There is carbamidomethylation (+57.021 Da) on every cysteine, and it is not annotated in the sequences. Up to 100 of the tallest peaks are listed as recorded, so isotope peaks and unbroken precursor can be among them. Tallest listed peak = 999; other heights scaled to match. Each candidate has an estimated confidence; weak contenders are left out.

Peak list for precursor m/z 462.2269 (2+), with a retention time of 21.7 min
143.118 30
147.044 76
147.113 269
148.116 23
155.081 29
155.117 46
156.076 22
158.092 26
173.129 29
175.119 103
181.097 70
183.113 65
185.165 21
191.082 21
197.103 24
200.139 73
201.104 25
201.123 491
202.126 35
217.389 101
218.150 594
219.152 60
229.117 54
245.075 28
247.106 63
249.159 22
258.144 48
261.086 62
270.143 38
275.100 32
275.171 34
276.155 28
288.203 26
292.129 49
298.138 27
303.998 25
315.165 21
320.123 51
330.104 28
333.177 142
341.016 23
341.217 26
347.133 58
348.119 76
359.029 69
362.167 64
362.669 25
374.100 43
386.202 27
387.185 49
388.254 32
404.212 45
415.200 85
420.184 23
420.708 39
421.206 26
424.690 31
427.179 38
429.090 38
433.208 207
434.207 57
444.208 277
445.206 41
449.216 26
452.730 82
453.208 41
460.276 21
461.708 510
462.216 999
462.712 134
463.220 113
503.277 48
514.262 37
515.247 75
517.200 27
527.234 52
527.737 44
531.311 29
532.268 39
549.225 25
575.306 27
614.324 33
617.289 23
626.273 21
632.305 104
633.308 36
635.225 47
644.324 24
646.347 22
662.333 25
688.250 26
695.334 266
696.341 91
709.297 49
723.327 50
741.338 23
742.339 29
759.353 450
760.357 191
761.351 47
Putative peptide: DLYQQEK
How sure: 0.98
PTMs: none; Monoisotopic mass: 922.4396 Da; Mass error: -0.4 ppm; Organism: Bos taurus; Neutral mass: 922.439 Da; Order not shown by the fragments: D1-L2
Fragment matches:
147.11  y1
276.16  y2
404.21  y3
532.27  y4
695.33  y5
229.12  b2
258.14  y2-H2O
386.20  y3-H2O
387.19  y3-NH3
514.26  y4-H2O
515.25  y4-NH3
201.12  a2
549.23  int YQQE
148.12  y1 isotope
202.13  a2 isotope
696.34  y5 isotope
Apparently also in the isolation window: QYQDLGAK (2+, m/z 461.74): y2 218.15, y3 275.17, b2 292.13, y4 388.25, b3 420.18, y5 503.28

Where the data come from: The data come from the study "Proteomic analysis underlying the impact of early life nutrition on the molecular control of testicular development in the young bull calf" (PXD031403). Organism: Bos taurus. Sample conditions: material: testes parenchyma. The sample was digested using trypsin. Mass spectrometer: Q Exactive. Fragmentation method: HCD.